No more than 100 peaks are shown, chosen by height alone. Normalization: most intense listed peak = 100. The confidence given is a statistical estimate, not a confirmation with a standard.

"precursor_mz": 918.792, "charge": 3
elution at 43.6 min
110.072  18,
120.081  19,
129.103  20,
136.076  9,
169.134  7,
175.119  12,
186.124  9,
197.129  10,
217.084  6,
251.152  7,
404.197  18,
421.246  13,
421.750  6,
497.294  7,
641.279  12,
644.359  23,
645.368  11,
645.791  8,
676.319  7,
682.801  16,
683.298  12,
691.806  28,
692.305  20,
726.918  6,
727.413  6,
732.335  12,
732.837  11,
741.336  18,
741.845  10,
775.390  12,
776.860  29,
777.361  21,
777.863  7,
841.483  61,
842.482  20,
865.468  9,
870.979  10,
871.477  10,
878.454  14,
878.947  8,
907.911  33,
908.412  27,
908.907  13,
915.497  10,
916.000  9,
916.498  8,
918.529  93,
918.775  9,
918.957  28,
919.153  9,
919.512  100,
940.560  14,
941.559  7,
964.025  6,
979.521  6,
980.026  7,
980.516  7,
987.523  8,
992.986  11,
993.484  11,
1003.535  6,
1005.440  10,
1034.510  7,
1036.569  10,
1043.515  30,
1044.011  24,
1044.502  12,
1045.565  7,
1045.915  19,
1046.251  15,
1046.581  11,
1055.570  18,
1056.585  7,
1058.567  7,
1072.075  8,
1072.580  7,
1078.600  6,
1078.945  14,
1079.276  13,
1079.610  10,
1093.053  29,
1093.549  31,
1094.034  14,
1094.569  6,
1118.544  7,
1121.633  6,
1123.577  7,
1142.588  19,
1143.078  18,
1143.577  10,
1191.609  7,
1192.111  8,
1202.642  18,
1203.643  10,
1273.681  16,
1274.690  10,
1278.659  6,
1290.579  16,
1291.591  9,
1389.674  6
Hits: {"(ac)-MQAHELREDETVAFDVPELLVDR": "very high"}
Modified residues: acetylation on the N-terminus
Explained intensity: 38%
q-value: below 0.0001
Organism: Nitratidesulfovibrio vulgaris
Order not shown by the fragments: M1-A3, H4-E5, L6-E10, P17-D22
Identified fragments: 841.483 y7, 907.911 b15++, 776.860 b13++, 691.806 b11++, 908.412 b15++ isotope, 777.361 b13++ isotope, 692.305 b11++ isotope, 842.482 y7 isotope, 120.081 F immonium, 741.336 b12++, 110.072 H immonium, 1055.570 y9, 1202.642 y10, 1273.681 y11, 682.801 b11-H2O++, 940.560 y8, 908.907 b15++ 2nd isotope, 421.246 y7++, 641.279 b10++, 683.298 b11-H2O++ isotope, 175.119 y1, 732.335 b12-H2O++, 732.837 b12-H2O++ isotope, 993.484 y17-H2O++ isotope, 992.986 y17-H2O++, 1274.690 y11 isotope, 1203.643 y10 isotope, 1192.111 y20++ isotope, 941.559 y8 isotope, 1058.567 y18++, 1118.544 b19-NH3++, 777.863 b13++ 2nd isotope, 1191.609 y20++, 727.413 y6-NH3, 421.750 y7++ isotope

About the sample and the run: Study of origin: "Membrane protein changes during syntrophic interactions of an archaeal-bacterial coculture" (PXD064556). Species listed for the study: Nitratidesulfovibrio vulgaris str. Hildenborough and Methanococcus maripaludis S2. The sample: material: whole cells; medium: CCMA medium, anaerobic, 37 °C; time: stationary phase. The protease here was trypsin. Acquired on Orbitrap Exploris 480 with HCD.